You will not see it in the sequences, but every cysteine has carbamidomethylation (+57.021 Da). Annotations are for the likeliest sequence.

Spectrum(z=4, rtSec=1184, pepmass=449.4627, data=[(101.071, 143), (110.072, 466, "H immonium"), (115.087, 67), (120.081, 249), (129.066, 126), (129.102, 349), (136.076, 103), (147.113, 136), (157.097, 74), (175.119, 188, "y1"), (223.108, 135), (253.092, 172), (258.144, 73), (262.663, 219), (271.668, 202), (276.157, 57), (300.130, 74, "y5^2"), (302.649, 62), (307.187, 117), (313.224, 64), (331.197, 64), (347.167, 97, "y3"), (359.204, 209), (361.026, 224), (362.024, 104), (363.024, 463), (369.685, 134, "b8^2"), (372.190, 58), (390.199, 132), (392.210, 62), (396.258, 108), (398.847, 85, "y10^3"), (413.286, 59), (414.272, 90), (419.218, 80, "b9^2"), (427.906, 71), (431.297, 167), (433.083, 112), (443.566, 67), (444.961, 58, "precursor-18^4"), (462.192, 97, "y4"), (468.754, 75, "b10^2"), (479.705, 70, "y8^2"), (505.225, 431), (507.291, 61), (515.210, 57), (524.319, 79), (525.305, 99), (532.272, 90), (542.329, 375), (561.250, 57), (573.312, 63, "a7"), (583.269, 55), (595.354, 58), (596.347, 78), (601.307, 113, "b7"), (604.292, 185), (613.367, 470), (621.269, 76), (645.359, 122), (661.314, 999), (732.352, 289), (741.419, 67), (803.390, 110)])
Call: RSGGTAAHVVMEHDGDR [0.99]
Mass error: -0.6 ppm
Matched intensity: 16%
Residues the ladder does not order: R1-A7, M11-E12, G15-D16
Another precursor seems to contribute: KLATQAAGVDNEK [z=3] - 147.113 [y1] | 276.157 [y2] | 313.224 [b3] | 390.199 [y3] | 414.272 [b4] | 505.225 [y4] | 542.329 [b5] | 604.292 [y5] | 613.367 [b6] | 661.314 [y6] | 732.352 [y7] | 741.419 [b8] | 803.390 [y8]

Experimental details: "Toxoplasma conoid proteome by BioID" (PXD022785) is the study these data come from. Organism(s): Toxoplasma gondii RH. Sample conditions: strain: RH Δku80 TATi; material: tachyzoites; treatment: biotin; dose: 150 µM; time: 24 h; medium: ED1 medium in human foreskin fibroblasts; extract: streptavidin pulldown. Enzyme: trypsin. MS instrument: Q Exactive.